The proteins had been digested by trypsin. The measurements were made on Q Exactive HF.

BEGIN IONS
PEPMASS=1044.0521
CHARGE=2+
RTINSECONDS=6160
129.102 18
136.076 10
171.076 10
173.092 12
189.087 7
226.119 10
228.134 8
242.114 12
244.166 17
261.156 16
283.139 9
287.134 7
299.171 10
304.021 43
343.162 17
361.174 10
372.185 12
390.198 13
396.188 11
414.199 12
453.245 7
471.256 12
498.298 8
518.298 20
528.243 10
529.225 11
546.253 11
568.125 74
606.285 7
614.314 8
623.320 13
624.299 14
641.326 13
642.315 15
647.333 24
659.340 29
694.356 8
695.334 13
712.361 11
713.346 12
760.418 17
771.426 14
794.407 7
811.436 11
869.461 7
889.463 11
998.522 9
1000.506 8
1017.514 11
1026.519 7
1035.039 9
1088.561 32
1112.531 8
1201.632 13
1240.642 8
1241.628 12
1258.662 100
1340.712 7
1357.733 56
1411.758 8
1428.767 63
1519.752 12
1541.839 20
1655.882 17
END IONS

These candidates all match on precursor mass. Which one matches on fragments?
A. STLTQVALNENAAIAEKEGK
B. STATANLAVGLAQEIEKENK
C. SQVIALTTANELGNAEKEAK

Result: B, STATANLAVGLAQEIEKENK.

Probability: 99%
Peaks accounted for:
m/z 1258.662: y(11)
m/z 1428.767: y(13)
m/z 1357.733: y(12)
m/z 1088.561: y(9)
m/z 659.340: b(7)
m/z 647.333: y(5)
m/z 518.298: y(4)
m/z 1541.839: y(14)
m/z 129.102: y(1)-H2O
m/z 343.162: b(4)-H2O
m/z 760.418: y(6)
m/z 1655.882: y(15)
m/z 261.156: y(2)
m/z 642.315: b(7)-NH3
m/z 771.426: y(14)²⁺
m/z 1201.632: y(10)
m/z 390.198: y(3)
m/z 641.326: b(7)-H2O
m/z 1241.628: y(11)-NH3
m/z 372.185: y(3)-H2O
m/z 242.114: b(3)-H2O
m/z 713.346: b(8)-NH3
m/z 414.199: b(5)-H2O
m/z 173.092: int TA
m/z 889.463: y(7)
m/z 546.253: b(6)
m/z 1017.514: y(8)
m/z 811.436: b(9)-H2O
m/z 712.361: b(8)-H2O
m/z 529.225: b(6)-NH3
m/z 528.243: b(6)-H2O
m/z 299.171: int ANL
m/z 171.076: b(2)-H2O
m/z 361.174: b(4)
m/z 1035.039: prec-H2O²⁺
m/z 1240.642: y(11)-H2O
m/z 228.134: int NL
m/z 1000.506: y(8)-NH3
m/z 1411.758: y(13)-NH3
m/z 1340.712: y(12)-NH3
m/z 189.087: b(2)
m/z 287.134: int TAN